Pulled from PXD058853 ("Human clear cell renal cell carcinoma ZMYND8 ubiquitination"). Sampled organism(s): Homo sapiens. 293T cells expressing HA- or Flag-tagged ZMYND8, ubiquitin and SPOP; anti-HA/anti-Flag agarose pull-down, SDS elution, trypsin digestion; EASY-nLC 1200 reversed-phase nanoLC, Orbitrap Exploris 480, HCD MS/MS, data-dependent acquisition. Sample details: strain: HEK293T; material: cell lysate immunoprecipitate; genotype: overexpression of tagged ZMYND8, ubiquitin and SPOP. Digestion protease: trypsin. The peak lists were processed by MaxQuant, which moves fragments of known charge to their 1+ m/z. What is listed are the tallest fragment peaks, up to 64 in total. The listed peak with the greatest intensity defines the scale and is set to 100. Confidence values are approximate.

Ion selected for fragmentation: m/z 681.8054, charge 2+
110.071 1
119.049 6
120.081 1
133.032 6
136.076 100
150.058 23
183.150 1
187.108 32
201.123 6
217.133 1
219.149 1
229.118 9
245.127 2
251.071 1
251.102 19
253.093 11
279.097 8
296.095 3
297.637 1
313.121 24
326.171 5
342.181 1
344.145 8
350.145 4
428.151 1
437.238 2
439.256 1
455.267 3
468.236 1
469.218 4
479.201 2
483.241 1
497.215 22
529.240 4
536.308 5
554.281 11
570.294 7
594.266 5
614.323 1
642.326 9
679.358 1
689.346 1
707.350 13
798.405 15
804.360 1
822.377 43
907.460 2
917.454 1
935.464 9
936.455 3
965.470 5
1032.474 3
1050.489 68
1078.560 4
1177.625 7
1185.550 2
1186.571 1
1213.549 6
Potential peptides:
- DHPFPIDIDYM - very high
Mods: none
Calculated monoisotopic mass: 1361.5962 Da
Share of listed intensity explained: 80%
Backbone bonds with an ion: 9 of 10
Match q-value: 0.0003
Precursor neutral mass: 1361.596 Da
Termini: one end was not made by the enzyme
Order not shown by the fragments: D1-H2
Peak identities:
* 110.071 = imm. H
* 120.081 = imm. F
* 136.076 = imm. Y
* 150.058 = y1
* 201.123 = int ID-CO
* 217.133 = int PF-CO
* 229.118 = int ID
* 245.127 = int PF
* 251.102 = int DY-CO
* 253.093 = b2
* 279.097 = int DY
* 297.637 = b5(2+)
* 313.121 = y2
* 326.171 = int PID
* 342.181 = int PFP
* 344.145 = int DID
* 350.145 = b3
* 428.151 = y3
* 439.256 = int PIDI
* 455.267 = int PFPI
* 468.236 = b8(2+)
* 469.218 = a4
* 479.201 = b4-H2O
* 497.215 = b4
* 554.281 = int PIDID
* 570.294 = int PFPID
* 594.266 = b5
* 679.358 = a6
* 689.346 = b6-H2O
* 707.350 = b6
* 804.360 = b7-H2O
* 822.377 = b7
* 917.454 = b8-H2O
* 935.464 = b8
* 1032.474 = b9-H2O
* 1050.489 = b9
* 1185.550 = a10
* 1213.549 = b10